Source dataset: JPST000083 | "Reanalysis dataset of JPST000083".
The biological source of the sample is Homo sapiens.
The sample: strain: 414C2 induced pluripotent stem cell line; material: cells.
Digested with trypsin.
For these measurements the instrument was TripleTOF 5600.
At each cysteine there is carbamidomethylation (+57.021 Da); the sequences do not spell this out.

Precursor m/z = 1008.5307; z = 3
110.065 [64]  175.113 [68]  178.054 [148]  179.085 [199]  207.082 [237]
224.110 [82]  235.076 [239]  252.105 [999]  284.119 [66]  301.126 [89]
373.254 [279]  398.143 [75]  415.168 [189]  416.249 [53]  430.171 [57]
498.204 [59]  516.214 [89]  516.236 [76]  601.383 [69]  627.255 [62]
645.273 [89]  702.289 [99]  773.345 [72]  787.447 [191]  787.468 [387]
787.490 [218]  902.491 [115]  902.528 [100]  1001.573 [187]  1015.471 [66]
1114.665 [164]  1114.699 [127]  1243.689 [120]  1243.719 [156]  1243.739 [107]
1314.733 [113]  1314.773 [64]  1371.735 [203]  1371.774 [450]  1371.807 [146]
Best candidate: SPPAKGATGPEEQSDSLKSVLHSISFVVR
P(correct): 60%
Runners-up: anything else (confidence 40%)
Measured neutral mass: 3022.570 Da
Peak annotations: y3 at 373.25; y11 at 1243.72; y12 at 1371.81; y26^2 at 1371.74